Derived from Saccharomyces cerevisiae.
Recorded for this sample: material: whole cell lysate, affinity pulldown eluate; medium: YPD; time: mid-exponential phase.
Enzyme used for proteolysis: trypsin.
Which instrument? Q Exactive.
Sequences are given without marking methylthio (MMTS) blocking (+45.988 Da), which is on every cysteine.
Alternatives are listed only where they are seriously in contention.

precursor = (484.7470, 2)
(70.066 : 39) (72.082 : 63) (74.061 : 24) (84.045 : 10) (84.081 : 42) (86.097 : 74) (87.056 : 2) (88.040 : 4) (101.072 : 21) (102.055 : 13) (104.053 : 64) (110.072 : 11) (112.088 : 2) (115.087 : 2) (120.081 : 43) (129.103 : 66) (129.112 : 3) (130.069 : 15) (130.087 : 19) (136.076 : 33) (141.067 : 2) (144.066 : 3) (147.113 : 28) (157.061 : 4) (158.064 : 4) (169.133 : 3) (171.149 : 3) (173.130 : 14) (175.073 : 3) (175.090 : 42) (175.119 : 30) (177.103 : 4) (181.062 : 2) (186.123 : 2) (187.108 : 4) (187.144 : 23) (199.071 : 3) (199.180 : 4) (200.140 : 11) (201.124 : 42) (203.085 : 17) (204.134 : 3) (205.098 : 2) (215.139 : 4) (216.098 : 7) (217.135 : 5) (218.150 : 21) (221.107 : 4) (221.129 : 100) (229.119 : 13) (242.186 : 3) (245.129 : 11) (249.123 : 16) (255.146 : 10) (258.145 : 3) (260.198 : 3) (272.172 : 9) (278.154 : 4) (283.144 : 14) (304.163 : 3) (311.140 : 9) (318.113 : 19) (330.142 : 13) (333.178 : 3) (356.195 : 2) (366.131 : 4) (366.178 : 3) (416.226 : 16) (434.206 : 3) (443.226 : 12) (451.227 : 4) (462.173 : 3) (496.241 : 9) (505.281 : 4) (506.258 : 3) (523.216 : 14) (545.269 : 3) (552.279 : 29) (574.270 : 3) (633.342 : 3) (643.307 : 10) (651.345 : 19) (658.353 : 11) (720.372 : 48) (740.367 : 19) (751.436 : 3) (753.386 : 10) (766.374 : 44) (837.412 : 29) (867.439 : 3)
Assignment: TFSQNLMK
Match probability: 0.99
Next best: none
Formula: C42H69N11O13S
Monoisotopic mass: 967.4797 Da
Explained intensity: 43%
Cleavages seen: 6 of 7
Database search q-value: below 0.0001
Taxon: Saccharomyces cerevisiae
Neutral mass: 967.479 Da
Order not fixed by the main ion series: N5-L6
Assignments:
74.061	a(1)
84.045	Imm-Q-NH3
84.081	Imm-K-NH3
86.097	Imm-L/I
87.056	Imm-N
101.072	Imm-Q
104.053	Imm-M
120.081	Imm-F
129.103	y(1)-H2O
130.087	y(1)-NH3
147.113	y(1)
221.129	a(2)
249.123	b(2)
278.154	y(2)
330.142	int SQN
356.195	int QNL
443.226	int SQNL
505.281	y(4)
633.342	y(5)
720.372	y(6)
867.439	y(7)